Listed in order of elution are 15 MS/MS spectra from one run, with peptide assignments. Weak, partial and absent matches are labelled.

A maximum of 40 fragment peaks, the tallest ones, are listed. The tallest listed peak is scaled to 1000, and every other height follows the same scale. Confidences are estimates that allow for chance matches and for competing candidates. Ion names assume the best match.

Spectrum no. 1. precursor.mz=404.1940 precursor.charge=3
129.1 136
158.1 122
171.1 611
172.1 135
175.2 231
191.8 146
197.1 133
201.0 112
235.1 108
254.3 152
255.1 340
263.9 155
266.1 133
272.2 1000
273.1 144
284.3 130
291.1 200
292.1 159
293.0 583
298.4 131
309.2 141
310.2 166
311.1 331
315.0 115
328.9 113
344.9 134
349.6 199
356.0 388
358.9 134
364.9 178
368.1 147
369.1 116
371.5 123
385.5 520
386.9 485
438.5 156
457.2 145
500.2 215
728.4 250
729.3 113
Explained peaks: y1 at 175.2; y2 at 272.2; y3 at 385.5; y4 at 500.2; b3²⁺ at 201.0; b4 at 457.2; b6²⁺ at 356.0; y1-NH3 at 158.1; y2-H2O at 254.3; y6-H3PO4²⁺ at 328.9; b5-H3PO4²⁺ at 263.9; b7-H3PO4 at 728.4; b7-H3PO4²⁺ at 364.9; a1 at 129.1; b7-H3PO4 13C at 729.3
Likeliest peptide: RKDGS[Phospho]SDIPR
Estimated confidence: 50%
Other candidates: RKDGSS[Phospho]DIPR (45%)
Same sequence; the site is what is uncertain.
Species: Saccharomyces cerevisiae

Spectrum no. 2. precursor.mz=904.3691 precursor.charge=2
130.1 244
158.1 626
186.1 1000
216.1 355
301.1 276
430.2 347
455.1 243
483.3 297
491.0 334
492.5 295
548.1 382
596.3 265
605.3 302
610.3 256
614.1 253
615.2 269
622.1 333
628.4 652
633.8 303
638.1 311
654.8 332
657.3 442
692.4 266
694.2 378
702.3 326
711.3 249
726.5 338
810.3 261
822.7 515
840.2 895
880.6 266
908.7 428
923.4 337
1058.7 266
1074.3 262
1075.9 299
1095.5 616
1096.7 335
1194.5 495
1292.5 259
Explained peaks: y4 at 491.0; y5 at 628.4; y7 at 840.2; y11 at 1292.5; b2 at 186.1; b3 at 301.1; b6 at 615.2; y1-NH3 at 130.1; y8-H3PO4 at 923.4; y10-H3PO4 at 1095.5; y10-H3PO4²⁺ at 548.1; y11-H3PO4 at 1194.5; y12-H3PO4²⁺ at 654.8; a2 at 158.1; y5-H2O or b12-H3PO4²⁺ at 610.3; y10-H3PO4 13C at 1096.7
Likeliest peptide: NADTNVGDT[Phospho]PDHTQDK
Estimated confidence: 98%
Monoisotopic mass: 1806.7058 Da
Species: Saccharomyces cerevisiae

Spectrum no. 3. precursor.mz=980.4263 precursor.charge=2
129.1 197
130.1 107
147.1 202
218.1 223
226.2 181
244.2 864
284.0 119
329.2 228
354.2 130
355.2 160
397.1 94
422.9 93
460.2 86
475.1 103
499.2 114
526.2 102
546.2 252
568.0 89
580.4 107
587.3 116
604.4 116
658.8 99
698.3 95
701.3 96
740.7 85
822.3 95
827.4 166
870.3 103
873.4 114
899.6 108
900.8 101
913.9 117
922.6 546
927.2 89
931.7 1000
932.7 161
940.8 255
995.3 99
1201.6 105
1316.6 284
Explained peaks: y1 at 147.1; y2 at 244.2; y5 at 546.2; b3 at 329.2; b7 at 701.3; y2-H2O at 226.2; y3-H2O at 354.2; y3-NH3 at 355.2; b5-NH3 at 526.2; b9-H3PO4 at 827.4; b13-H3PO4 at 1201.6; b14-H3PO4 at 1316.6; b14-H3PO4²⁺ at 658.8; a1 or y1-H2O at 129.1; precursor-H3PO4²⁺ at 931.7
Likeliest peptide: RGDITSAGS[Phospho]TSGEDSSQPK
Estimated confidence: 40%
Other candidates: RGDITSAGSTS[Phospho]GEDSSQPK (25%); RGDITSAGST[Phospho]SGEDSSQPK (20%)
Same sequence; the site is what is uncertain.
Species: Saccharomyces cerevisiae

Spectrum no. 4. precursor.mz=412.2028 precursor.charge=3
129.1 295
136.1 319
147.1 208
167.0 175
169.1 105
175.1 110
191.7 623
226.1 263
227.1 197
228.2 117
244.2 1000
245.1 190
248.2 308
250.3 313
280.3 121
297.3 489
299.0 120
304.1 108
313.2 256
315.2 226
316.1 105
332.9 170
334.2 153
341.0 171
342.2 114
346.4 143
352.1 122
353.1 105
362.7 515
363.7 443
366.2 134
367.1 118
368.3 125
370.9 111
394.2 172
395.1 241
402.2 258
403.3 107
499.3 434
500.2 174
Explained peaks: y1 at 147.1; y3 at 315.2; y4 at 402.2; y5 at 499.3; y5²⁺ at 250.3; y1-H2O at 129.1; y3-H2O at 297.3; b3-NH3 at 394.2; b7-H3PO4²⁺ at 368.3; b2-H2O or y2-H2O at 226.1; y2 or b2 at 244.2; y5 13C at 500.2
Likeliest peptide: SRS[Phospho]PLDPSAPK
Estimated confidence: 90%
Other candidates: S[Phospho]RSPLDPSAPK (5%)
Same sequence; the site is what is uncertain.
Monoisotopic mass: 1233.5755 Da
Species: Saccharomyces cerevisiae

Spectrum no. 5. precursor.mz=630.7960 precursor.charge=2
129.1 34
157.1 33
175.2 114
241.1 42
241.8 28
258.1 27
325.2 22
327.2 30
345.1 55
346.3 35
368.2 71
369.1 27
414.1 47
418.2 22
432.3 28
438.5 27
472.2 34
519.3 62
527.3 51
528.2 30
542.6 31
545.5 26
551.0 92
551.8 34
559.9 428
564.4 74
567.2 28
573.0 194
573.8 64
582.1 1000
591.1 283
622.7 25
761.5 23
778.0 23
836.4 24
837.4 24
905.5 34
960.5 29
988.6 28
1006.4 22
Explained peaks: y1 at 175.2; y4 at 472.2; y7 at 836.4; b2 at 258.1; y1-H2O at 157.1; y3-NH3 at 368.2; y8-H3PO4 at 905.5; y9-H3PO4 at 1006.4; b2-NH3 at 241.1; b3-H3PO4 at 327.2; b9-H3PO4 at 988.6; a1 at 129.1; precursor-H3PO4²⁺ at 582.1
Likeliest peptide: RTS[Phospho]NSYSPLR
Estimated confidence: 45%
Other candidates: RTSNS[Phospho]YSPLR (40%); RTSNSYS[Phospho]PLR (10%)
Same sequence; the site is what is uncertain.
Species: Saccharomyces cerevisiae

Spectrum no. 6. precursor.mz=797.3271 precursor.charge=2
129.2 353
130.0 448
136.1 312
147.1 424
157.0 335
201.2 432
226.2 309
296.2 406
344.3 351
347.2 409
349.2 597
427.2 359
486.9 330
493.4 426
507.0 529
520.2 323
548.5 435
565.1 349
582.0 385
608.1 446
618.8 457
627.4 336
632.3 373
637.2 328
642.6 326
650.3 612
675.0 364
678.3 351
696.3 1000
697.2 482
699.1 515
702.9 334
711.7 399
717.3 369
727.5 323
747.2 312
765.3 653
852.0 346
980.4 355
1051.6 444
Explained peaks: y1 at 147.1; y3 at 349.2; y6 at 696.3; b3 at 344.3; y7-H3PO4 at 765.3; y9-H3PO4 at 980.4; b4-H2O at 427.2; a2 at 201.2; immonium Y at 136.1; y6 13C at 697.2
Likeliest peptide: IDDTASQS[Phospho]PSYDSK
Estimated confidence: 90%
Monoisotopic mass: 1592.6243 Da
Species: Saccharomyces cerevisiae

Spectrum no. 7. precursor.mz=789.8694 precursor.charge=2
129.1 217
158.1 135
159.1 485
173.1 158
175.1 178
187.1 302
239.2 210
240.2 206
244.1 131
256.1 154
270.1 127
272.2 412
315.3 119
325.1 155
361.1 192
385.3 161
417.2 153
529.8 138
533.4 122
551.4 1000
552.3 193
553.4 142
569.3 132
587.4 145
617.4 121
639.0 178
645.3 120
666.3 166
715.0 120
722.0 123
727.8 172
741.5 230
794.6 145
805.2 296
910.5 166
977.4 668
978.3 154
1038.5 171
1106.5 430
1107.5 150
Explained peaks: y1 at 175.1; y2 at 272.2; b2 at 187.1; b3 at 315.3; y1-NH3 at 158.1; y5-H3PO4 at 551.4; y6-H3PO4 at 666.3; y8-H3PO4 at 910.5; y9-H3PO4 at 1038.5; a2 at 159.1
Likeliest peptide: SVQKQDEDPLS[Phospho]PR
Estimated confidence: 99%
Monoisotopic mass: 1577.7087 Da
Species: Saccharomyces cerevisiae

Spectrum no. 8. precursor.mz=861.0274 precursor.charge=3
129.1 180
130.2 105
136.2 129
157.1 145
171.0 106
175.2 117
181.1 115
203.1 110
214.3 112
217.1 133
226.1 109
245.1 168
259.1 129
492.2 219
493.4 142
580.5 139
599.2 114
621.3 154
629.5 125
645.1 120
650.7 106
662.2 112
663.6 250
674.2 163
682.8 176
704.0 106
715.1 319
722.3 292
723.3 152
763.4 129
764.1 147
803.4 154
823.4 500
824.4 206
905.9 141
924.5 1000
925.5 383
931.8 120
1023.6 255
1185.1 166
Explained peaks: y1 at 175.2; y3²⁺ at 203.1; y4 at 492.2; y5 at 621.3; y6 at 722.3; y7 at 823.4; y8 at 924.5; y9 at 1023.6; b2 at 245.1; b6 at 662.2; b11²⁺ at 650.7; y1-H2O at 157.1; b13-H3PO4²⁺ at 674.2; b18-H3PO4²⁺ at 931.8; a2 at 217.1; b6-NH3 or b12-H3PO4²⁺ at 645.1; y6 13C at 723.3; y7 13C at 824.4; y8 13C at 925.5
Likeliest peptide: DENTSDKDT[Phospho]VDSGNVTTTESTER
Estimated confidence: 50%
Other candidates: DENTSDKDTVDS[Phospho]GNVTTTESTER (20%); DENTS[Phospho]DKDTVDSGNVTTTESTER (15%); DENT[Phospho]SDKDTVDSGNVTTTESTER (10%)
Same sequence; the site is what is uncertain.
Species: Saccharomyces cerevisiae

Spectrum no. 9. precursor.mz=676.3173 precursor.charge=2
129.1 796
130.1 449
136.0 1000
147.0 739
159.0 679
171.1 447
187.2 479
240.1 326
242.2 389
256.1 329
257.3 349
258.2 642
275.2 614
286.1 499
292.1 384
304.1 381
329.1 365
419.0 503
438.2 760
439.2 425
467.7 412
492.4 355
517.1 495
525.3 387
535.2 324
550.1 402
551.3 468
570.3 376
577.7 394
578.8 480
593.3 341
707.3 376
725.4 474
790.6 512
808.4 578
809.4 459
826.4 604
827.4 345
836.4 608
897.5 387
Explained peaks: y1 at 147.0; y2 at 275.2; y3 at 438.2; y4 at 551.3; y6 at 725.4; y7 at 826.4; y8 at 897.5; b2 at 187.2; y1-H2O at 129.1; b3-H3PO4 at 256.1; a2 at 159.0; immonium Y at 136.0; y7 13C at 827.4
Likeliest peptide: VSS[Phospho]TATSSIYQK
Estimated confidence: 70%
Other candidates: VS[Phospho]STATSSIYQK (20%); VSST[Phospho]ATSSIYQK (10%)
Same sequence; the site is what is uncertain.
Species: Saccharomyces cerevisiae

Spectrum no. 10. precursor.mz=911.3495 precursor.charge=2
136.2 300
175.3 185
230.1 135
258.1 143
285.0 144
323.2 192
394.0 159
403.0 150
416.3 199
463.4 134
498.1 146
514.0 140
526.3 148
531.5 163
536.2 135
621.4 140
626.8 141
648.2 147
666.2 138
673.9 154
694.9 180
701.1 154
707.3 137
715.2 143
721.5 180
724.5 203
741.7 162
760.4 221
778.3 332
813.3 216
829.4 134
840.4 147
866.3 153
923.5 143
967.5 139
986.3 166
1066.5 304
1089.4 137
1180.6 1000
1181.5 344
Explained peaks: y1 at 175.3; y3 at 416.3; y4 at 531.5; y6 at 760.4; y7 at 923.5; y9 at 1180.6; y8-NH3 at 1066.5; immonium Y at 136.2; y9 13C at 1181.5
Likeliest peptide: NSEGSS[Phospho]PC[Carbamidomethyl]YNDDQIR
Estimated confidence: 55%
Other candidates: NS[Phospho]EGSSPC[Carbamidomethyl]YNDDQIR (35%); NSEGS[Phospho]SPC[Carbamidomethyl]YNDDQIR (10%)
Same sequence; the site is what is uncertain.
Species: Saccharomyces cerevisiae

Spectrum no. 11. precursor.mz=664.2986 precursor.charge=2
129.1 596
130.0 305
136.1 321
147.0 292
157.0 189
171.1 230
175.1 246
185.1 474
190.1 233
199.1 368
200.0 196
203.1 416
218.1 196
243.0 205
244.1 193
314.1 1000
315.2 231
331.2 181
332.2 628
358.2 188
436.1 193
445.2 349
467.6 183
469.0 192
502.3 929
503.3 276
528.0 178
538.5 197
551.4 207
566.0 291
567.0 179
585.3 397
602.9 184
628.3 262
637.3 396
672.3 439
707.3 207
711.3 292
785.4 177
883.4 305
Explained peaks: y1 at 147.0; y5 at 502.3; y8 at 883.4; b2 at 203.1; b3 at 332.2; b4 at 445.2; y1-H2O at 129.1; y6-H3PO4 at 585.3; y7-H3PO4 at 672.3; y8-H3PO4 at 785.4; b2-H2O at 185.1; b3-H2O at 314.1; a2 at 175.1; y5 13C at 503.3
Likeliest peptide: DSEIIST[Phospho]PNGSK
Estimated confidence: 98%
Monoisotopic mass: 1326.5704 Da
Species: Saccharomyces cerevisiae

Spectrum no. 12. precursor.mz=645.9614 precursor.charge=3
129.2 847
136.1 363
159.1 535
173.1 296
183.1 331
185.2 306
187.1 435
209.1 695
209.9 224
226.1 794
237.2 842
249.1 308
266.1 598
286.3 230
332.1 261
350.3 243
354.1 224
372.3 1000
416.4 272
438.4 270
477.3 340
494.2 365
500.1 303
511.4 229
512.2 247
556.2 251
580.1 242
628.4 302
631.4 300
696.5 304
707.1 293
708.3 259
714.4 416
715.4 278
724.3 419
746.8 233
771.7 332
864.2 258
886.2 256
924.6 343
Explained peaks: y4 at 477.3; y9²⁺ at 512.2; b2 at 266.1; b4 at 494.2; y1-H2O at 129.2; y7-H3PO4 at 714.4; b6-H2O at 724.3; b14-H3PO4²⁺ at 746.8
Likeliest peptide: HQPMM[Oxidation]TATPLS[Phospho]PAMQAK
Estimated confidence: 60%
Other candidates: HQPMM[Oxidation]TAT[Phospho]PLSPAMQAK (15%); HQPM[Oxidation]MTATPLS[Phospho]PAMQAK (10%)
Same sequence; the site is what is uncertain.
Species: Saccharomyces cerevisiae

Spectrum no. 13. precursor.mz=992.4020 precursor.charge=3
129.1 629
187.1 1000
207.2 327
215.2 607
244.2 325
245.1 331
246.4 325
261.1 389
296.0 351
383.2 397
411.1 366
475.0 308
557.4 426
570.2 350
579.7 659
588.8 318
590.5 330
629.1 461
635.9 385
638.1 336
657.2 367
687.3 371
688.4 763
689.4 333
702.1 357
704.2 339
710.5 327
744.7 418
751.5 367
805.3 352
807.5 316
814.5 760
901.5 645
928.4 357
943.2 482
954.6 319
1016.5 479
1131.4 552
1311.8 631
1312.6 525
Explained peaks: y2 at 246.4; y7 at 814.5; y8 at 901.5; y9 at 1016.5; y10 at 1131.4; b6 at 704.2; b10²⁺ at 579.7; y13²⁺ or b13²⁺ at 744.7
Likeliest peptide: ESVHNHS[Phospho]DGDDVDIPM[Oxidation]DDSPVNEEAR
Estimated confidence: 75%
Other candidates: ES[Phospho]VHNHSDGDDVDIPM[Oxidation]DDSPVNEEAR (15%)
Same sequence; the site is what is uncertain.
Species: Saccharomyces cerevisiae

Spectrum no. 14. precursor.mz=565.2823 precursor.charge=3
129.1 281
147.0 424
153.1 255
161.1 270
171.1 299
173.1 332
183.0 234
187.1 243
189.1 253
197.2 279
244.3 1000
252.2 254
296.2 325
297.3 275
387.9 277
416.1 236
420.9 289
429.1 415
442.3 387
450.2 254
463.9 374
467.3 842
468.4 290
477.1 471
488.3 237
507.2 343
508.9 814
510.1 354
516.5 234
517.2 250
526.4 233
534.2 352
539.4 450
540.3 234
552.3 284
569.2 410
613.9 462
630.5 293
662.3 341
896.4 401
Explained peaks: y1 at 147.0; y2 at 244.3; y4 at 442.3; y5 at 539.4; y9 at 896.4; b2 at 189.1; b9²⁺ at 450.2; y1-H2O at 129.1; b2-H2O at 171.1; a2 at 161.1
Likeliest peptide: STSAGNS[Phospho]ITANAPVVPK
Estimated confidence: 60%
Other candidates: STSAGNSIT[Phospho]ANAPVVPK (15%); STS[Phospho]AGNSITANAPVVPK (5%)
Same sequence; the site is what is uncertain.
Species: Saccharomyces cerevisiae

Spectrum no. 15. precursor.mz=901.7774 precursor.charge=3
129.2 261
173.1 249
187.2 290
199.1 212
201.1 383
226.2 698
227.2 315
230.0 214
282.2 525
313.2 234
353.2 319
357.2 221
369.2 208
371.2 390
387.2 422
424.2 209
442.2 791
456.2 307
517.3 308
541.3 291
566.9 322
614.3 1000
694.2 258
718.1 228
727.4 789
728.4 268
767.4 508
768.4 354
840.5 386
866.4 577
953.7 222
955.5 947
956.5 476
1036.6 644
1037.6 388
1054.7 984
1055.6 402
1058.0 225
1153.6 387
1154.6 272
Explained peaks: y3 at 371.2; y4 at 442.2; y6 at 614.3; y7 at 727.4; y8 at 840.5; y9 at 955.5; y10 at 1054.7; y11 at 1153.6; b2 at 187.2; b4 at 387.2; b8 at 866.4; y1-H2O at 129.2; y4-H2O at 424.2; y19-H2O²⁺ at 1058.0; b3-H2O at 282.2; b4-H2O at 369.2; b5-H2O at 456.2; b19-H2O²⁺ or y10-H2O at 1036.6; y7 13C at 728.4; y9 13C at 956.5; y10 13C at 1055.6; y11 13C at 1154.6
Likeliest peptide: VSLSSPKS[Phospho]PQENDTVVDILGDAHSK
Estimated confidence: 65%
Other candidates: VSLSS[Phospho]PKSPQENDTVVDILGDAHSK (25%)
Same sequence; the site is what is uncertain.
Species: Saccharomyces cerevisiae

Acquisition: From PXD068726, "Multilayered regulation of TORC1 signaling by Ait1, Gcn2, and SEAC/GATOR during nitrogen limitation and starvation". Taxonomy: Saccharomyces cerevisiae. Digest: trypsin. These spectra were measured on Orbitrap Fusion Lumos. MS2 resolution: low (0.5 m/z tolerance).